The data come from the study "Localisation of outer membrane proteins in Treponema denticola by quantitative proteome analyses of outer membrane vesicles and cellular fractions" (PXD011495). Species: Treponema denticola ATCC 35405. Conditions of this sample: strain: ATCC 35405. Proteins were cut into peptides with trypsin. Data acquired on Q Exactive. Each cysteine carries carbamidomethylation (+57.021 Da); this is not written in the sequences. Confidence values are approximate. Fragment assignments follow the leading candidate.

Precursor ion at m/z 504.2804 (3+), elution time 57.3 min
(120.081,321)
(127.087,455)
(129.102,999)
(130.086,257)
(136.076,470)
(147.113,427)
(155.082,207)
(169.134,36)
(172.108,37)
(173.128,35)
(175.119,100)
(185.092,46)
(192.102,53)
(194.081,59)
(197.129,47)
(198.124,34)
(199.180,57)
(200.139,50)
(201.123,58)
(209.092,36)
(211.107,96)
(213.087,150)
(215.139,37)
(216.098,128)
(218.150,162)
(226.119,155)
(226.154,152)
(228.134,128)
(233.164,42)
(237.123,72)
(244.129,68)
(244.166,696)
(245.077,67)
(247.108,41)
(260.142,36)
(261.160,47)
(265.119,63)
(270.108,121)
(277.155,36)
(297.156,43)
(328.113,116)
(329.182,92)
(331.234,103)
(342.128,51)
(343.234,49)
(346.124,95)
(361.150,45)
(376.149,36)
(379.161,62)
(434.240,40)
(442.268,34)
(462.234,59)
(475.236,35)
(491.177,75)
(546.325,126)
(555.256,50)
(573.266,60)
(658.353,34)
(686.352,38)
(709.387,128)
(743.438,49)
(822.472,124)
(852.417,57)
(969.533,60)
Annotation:
147.11	y1
218.15	y2
331.23	y3
546.33	y5
709.39	y6
822.47	y7
969.53	y8
228.13	b2
129.10	y1-H2O
130.09	y1-NH3
201.12	y2-NH3
442.27	y4-NH3
211.11	b2-NH3
200.14	a2
329.18	SQL internal
361.15	YSQ-H2O internal
379.16	YSQ internal
462.23	ADKF internal
120.08	immonium F
136.08	immonium Y
Hits:
1) VQADKFLYSQLAK (prob. 99%)
Elemental formula: C70H111N17O20
Monoisotopic mass: 1509.8191 Da
Matched intensity: 49%
Backbone bonds with an ion: 8 of 12
Species: Treponema denticola
Residues the ladder does not order: V1-Q2, A3-K5, S9-Q10